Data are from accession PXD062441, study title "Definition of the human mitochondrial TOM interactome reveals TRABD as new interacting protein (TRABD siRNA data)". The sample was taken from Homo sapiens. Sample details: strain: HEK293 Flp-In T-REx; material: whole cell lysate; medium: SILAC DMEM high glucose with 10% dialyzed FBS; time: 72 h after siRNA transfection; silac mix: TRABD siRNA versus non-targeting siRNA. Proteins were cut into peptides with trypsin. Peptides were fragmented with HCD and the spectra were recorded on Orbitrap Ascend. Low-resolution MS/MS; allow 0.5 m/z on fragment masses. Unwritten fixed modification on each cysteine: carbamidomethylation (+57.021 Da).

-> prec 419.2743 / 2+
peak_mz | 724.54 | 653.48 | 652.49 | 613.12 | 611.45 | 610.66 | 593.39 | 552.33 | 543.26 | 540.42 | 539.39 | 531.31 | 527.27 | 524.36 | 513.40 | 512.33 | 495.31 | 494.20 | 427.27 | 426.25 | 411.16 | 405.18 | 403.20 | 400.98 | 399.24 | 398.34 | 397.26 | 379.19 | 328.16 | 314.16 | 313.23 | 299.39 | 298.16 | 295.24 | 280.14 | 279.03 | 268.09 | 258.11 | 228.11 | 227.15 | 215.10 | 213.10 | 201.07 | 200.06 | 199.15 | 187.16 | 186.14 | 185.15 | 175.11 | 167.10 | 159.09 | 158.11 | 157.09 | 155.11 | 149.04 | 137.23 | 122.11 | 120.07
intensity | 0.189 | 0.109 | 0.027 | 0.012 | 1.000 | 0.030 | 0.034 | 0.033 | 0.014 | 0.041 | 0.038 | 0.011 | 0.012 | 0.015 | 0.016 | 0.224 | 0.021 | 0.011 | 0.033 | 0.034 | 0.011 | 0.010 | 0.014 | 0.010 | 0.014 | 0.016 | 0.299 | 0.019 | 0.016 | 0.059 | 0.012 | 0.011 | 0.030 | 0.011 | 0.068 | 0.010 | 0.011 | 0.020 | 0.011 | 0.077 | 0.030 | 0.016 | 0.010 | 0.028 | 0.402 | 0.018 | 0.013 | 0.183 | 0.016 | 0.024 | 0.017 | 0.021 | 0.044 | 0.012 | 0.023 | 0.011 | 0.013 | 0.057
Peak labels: y1-H2O = 167.10; y1 = 185.15; a2 = 199.15; b2 = 227.15; b4 = 427.27; a5 = 512.33; y5-H2O = 593.39; y5 = 611.45; b6 = 653.48; y6 = 724.54
Peptide call: LLAEILR[Label:13C(6)15N(4)] [moderate] / LLAELLR[Label:13C(6)15N(4)] [very weak]